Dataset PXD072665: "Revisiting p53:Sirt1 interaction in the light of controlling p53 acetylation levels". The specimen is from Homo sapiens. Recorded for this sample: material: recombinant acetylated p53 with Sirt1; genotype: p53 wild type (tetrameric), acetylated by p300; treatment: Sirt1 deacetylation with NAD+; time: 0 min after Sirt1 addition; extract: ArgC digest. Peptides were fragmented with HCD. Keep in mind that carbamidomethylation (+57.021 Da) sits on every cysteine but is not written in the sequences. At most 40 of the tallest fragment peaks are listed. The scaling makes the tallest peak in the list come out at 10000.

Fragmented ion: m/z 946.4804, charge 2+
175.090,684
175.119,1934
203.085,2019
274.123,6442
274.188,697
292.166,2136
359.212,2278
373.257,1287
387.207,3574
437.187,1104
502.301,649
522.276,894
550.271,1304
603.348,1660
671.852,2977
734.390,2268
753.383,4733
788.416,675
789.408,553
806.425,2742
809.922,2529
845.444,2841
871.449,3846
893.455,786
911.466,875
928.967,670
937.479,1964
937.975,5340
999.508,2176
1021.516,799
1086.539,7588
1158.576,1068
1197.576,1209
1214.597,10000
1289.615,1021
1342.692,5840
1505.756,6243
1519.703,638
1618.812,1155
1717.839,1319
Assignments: 175.119 y1 +R, 274.188 y2 +V, 373.257 y3 +V, 502.301 y4 +E, 603.348 y5 +T, 734.390 y6 +M, 871.449 y7 +H, 999.508 y8 +Q, 1086.539 y9 +S, 1214.597 y10 +Q, 1342.692 y11 +K, 671.852 y11++, 1505.756 y12 +Y, 753.383 y12++, 809.922 y13++ +I, 845.444 y14++ +A, 203.085 b2 +AM, 274.123 b3 +A, 387.207 b4 +I, 550.271 b5 +Y, 806.425 b7 +KQ, 893.455 b8 +S, 1021.516 b9 +Q, 1158.576 b10 +H, 1289.615 b11 +M, 1519.703 b13 +TE, 1717.839 b15 +VV, 1197.576 y10-NH3, 788.416 b7-H2O, 175.090 a2, 359.212 a4, 522.276 a5, 937.479 p-H2O++, 937.975 p-NH3++, 292.166 int YK
Plausible peptides:
- AMAIYKQSQHMTEVVR (99%)
Bonds covered: 14 of 15 | From protein: Cellular tumor antigen p53 (TP53, P04637) | Neutral mass: 1890.946 Da